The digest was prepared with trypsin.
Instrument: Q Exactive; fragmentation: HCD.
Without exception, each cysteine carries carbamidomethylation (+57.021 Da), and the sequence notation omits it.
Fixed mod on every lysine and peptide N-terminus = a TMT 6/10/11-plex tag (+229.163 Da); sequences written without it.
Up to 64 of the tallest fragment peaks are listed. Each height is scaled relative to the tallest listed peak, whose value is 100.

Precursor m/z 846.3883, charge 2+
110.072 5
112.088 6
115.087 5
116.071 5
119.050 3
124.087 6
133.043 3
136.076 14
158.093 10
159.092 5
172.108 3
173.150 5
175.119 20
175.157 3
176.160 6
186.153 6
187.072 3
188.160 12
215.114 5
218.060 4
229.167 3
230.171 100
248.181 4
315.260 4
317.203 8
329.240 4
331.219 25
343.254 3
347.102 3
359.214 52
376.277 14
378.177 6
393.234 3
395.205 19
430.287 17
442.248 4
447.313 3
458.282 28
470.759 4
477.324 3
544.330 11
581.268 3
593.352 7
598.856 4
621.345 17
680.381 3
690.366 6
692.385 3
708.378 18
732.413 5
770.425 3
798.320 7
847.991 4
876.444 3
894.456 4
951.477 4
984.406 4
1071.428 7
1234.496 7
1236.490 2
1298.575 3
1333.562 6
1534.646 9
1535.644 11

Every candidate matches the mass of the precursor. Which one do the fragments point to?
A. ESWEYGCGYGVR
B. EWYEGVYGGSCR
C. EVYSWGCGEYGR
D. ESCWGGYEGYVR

Final answer: C, EVYSWGCGEYGR.

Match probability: 0.99
Assignments: 230.171 = cleaved tag, 359.214 = b1, 458.282 = b2, 331.219 = a1, 175.119 = y1, 395.205 = y3, 708.378 = b4, 621.345 = b3, 430.287 = a2, 136.076 = immonium Y, 158.093 = y1-NH3, 1234.496 = y10, 798.320 = y7, 593.352 = a3, 1071.428 = y9, 690.366 = b4-H2O, 1333.562 = y11, 112.088 = immonium R-NH3, 378.177 = y3-NH3, 215.114 = y2-NH3, 159.092 = immonium W, 894.456 = b5, 951.477 = b6, 218.060 = internal GC, 984.406 = y8, 680.381 = a4, 187.072 = internal GE, 133.043 = immonium C(cam), 876.444 = b5-H2O, 581.268 = y5, 347.102 = internal CGE